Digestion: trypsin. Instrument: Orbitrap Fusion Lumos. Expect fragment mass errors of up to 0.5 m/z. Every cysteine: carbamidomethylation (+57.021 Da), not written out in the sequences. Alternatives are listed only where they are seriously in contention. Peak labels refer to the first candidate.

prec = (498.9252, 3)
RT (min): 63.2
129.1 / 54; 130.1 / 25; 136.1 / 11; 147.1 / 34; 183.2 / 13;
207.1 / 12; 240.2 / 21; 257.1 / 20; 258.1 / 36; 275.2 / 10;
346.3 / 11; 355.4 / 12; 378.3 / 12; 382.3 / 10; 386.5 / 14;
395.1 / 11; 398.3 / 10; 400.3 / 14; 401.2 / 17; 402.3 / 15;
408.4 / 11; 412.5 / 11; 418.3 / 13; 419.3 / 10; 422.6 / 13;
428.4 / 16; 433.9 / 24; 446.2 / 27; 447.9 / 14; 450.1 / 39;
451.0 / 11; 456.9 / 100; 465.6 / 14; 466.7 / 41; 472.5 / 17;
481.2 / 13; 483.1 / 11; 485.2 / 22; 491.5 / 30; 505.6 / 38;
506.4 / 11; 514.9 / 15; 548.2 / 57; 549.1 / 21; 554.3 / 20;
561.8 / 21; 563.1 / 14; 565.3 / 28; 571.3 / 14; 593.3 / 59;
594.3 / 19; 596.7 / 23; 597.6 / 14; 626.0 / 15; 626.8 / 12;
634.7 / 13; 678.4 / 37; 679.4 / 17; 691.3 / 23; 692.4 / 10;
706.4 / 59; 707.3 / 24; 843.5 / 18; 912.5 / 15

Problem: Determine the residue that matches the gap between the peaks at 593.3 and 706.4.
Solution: Gap 113.1: leucine or isoleucine (L/I), residue mass 113.1.

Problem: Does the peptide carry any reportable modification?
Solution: Yes, record phosphorylation on S8.

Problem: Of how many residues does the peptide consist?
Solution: Residue count: 12.

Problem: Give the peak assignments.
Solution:
mz,ion
129.1,a1 or y1-H2O
147.1,y1
257.1,y2-H2O
258.1,b2
275.2,y2
346.3,y6-H3PO4++
395.1,y6++
446.2,b4
456.9,b8-H3PO4++
466.7,prec-H3PO4+++
485.2,y4
505.6,b8++
554.3,b9++ or y5-H3PO4
561.8,b10-H3PO4++
565.3,a5
593.3,b5
594.3,b5 isotope
626.0,b11-H3PO4++
706.4,b6
707.3,b6 isotope
843.5,b7
912.5,b8-H3PO4

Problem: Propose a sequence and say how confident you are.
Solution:
1. RTSTFLHS[+79.9663]PIQK 99%

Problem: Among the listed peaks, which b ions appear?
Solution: b2, b4, b5, b6, b7 and b8.

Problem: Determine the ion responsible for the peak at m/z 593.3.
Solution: Peak at m/z 593.3, assigned b5: the first 5 residues (RTSTF), charge 1+.